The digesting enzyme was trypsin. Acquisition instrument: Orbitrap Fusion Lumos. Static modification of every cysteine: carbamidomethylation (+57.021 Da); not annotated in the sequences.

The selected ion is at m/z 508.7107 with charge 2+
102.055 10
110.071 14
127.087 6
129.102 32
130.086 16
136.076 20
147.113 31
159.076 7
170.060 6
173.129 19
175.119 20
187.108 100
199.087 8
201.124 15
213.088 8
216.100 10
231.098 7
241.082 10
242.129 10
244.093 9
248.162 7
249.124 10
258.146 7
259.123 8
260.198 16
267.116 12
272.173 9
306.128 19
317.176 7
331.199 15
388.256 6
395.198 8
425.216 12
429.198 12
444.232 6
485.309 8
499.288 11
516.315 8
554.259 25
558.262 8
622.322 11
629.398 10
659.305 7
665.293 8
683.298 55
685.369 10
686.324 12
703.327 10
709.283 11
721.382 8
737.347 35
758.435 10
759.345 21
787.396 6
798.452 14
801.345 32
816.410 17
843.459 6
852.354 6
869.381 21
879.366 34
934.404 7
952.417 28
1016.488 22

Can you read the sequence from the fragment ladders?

The precursor appears at m/z 508.7107 with charge 2+; its neutral mass is 1015.407 Da.

y ions in order from the C-terminus, measured from water plus a proton (19.018):
y1 175.119: +156.101 = R
y3 425.216: +250.097 = maybe S + Y; order not shown
y4 554.259: +129.043 = E
y5 683.298: +129.039 = E
y6 869.381: +186.083 = W
Spacing between the final y ion and MH+: 147.03 = M(+15.99)

Result: M[+15.9949]WEE[250.097]R, incomplete where a mass is shown.

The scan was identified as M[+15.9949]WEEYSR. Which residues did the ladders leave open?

The gap of 250.097 is YS, calculated 250.095.
The whole peptide comes to 1015.407 Da, against 1015.407 measured.

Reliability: secure
Annotated peaks:
102.055,imm(E)
136.076,imm(Y)
175.119,y1
306.128,a2
425.216,y3
554.259,y4
665.293,y5-H2O
683.298,y5
852.354,y6-NH3
869.381,y6